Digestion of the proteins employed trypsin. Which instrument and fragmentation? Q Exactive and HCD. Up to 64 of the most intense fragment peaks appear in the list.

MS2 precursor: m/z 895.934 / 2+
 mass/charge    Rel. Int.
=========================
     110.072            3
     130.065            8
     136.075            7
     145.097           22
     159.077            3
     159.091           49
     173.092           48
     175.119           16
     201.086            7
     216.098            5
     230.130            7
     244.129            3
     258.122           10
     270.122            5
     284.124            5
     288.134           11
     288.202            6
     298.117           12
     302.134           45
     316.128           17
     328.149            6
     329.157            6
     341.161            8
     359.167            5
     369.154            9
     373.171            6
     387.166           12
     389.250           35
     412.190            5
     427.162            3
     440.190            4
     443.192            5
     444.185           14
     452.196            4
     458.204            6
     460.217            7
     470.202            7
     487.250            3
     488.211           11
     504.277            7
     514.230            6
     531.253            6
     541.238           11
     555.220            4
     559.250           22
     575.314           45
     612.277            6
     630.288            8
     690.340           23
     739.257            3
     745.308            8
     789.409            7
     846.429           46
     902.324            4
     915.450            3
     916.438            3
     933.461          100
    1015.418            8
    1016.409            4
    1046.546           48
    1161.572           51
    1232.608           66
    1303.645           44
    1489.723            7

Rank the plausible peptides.
  TAEWAADISGVDADTLR 99%

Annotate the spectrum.
145.097 is a2, 159.091 is immonium W, 173.092 is b2, 175.119 is y1, 201.086 is internal AE, 230.130 is internal WA-CO, 244.129 is internal SGV, 258.122 is internal WA, 284.124 is b3-H2O, 288.134 is internal EW-CO, 288.202 is y2, 298.117 is internal EW-H2O, 302.134 is b3, 316.128 is internal EW, 369.154 is internal AEW-H2O, 373.171 is internal DISG, 387.166 is internal AEW, 389.250 is y3, 444.185 is internal WAAD, 458.204 is internal AEWA, 460.217 is a4, 470.202 is b4-H2O, 487.250 is y4-NH3, 488.211 is b4, 504.277 is y4, 531.253 is a5, 541.238 is b5-H2O, 559.250 is b5, 575.314 is y5, 612.277 is b6-H2O, 630.288 is b6, 690.340 is y6, 745.308 is b7, 789.409 is y7, 846.429 is y8, 915.450 is y9-H2O, 916.438 is y9-NH3, 933.461 is y9, 1046.546 is y10, 1161.572 is y11, 1232.608 is y12, 1303.645 is y13, 1489.723 is y14

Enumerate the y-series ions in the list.
y1, y2, y3, y4, y5, y6, y7, y8, y9, y10, y11, y12, y13 and y14.

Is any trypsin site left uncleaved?
Zero missed sites.

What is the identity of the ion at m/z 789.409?
The peak at m/z 789.409 comes from y7, that is, the last 7 residues (VDADTLR), charge 1+.